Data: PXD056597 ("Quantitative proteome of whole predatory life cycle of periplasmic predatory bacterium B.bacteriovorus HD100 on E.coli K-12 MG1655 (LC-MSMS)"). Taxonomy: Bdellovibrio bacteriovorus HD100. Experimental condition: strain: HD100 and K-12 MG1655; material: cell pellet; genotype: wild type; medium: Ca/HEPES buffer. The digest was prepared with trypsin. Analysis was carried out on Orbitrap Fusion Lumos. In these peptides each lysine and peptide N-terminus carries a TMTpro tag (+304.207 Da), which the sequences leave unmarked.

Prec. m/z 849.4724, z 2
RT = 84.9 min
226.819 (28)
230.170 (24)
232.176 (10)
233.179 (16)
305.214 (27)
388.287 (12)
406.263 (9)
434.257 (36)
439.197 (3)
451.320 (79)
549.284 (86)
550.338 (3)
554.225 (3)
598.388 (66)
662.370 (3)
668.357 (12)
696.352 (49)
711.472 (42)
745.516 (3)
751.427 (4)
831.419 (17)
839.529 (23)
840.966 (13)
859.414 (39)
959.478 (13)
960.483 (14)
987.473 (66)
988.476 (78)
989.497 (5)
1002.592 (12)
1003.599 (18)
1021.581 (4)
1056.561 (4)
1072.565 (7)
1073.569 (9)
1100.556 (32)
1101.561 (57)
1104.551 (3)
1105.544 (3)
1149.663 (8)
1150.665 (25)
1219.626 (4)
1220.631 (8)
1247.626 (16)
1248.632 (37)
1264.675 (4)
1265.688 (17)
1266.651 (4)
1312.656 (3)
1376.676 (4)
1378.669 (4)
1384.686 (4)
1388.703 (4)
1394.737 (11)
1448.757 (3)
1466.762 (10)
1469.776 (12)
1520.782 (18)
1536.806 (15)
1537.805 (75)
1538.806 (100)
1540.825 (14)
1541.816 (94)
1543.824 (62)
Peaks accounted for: cleaved tag 305.214 | a1 406.263 | b1 434.257 | int FYQ 439.197 | y1 451.320 | b2 549.284 | int DFYQ 554.225 | y2 598.388 | a3 668.357 | b3 696.352 | y3 711.472 | a4 831.419 | y4 839.529 | precursor-NH3^2 840.966 | b4 859.414 | a5 959.478 | a5 13C 960.483 | b5 987.473 | b5 13C 988.476 | y5 1002.592 | a6 1072.565 | a6 13C 1073.569 | b6 1100.556 | y6 1149.663 | a7 1219.626 | b7 1247.626
Best candidate: EDFYQLFK
Match confidence: 99%
PTMs: only the fixed ones | Chemical formula: C69[13C]14H122N12[15N]4O21 | Theoretical neutral mass: 1696.9322 Da | Mass error: -1.1 ppm | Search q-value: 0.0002 | Source protein: Pyruvate, phosphate dikinase (ppdK, Q6MNT6) | Location: 627-634 | Precursor neutral mass: 1696.930 Da